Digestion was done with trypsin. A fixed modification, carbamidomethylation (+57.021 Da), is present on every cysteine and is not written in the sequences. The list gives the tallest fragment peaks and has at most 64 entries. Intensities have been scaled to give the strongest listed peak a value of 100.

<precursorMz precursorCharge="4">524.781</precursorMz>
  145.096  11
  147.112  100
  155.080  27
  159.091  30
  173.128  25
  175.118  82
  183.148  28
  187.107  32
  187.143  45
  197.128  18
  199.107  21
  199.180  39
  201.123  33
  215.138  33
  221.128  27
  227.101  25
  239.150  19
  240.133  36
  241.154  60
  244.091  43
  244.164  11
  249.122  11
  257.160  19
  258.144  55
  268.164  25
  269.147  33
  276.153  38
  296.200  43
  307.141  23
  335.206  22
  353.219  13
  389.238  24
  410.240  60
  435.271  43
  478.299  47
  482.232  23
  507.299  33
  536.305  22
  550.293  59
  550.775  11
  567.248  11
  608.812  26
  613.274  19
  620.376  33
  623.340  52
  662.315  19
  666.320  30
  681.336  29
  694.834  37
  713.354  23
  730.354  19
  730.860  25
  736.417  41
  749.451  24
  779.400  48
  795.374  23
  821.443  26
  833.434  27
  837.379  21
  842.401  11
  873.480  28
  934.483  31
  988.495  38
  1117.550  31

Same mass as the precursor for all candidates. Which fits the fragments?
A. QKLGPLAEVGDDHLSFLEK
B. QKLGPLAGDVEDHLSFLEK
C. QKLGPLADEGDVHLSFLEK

(B)
Number of matched b and y ions: 11 for A, 13 for B and 10 for C.

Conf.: confident, 99%
Fragment annotation:
m/z 147.112: y1
m/z 410.240: b4-NH3
m/z 258.144: y2-H2O
m/z 623.340: y5
m/z 244.091: internal AGD
m/z 736.417: y6
m/z 276.153: y2
m/z 694.834: y12++
m/z 240.133: b2-NH3
m/z 620.376: b6-NH3
m/z 1117.550: y9
m/z 666.320: y11++
m/z 873.480: y7
m/z 608.812: y10++
m/z 268.164: internal LGP
m/z 730.860: y13++ isotope
m/z 389.238: y3
m/z 536.305: y4
m/z 257.160: b2
m/z 730.354: y13++
m/z 239.150: b2-H2O
m/z 353.219: b3-NH3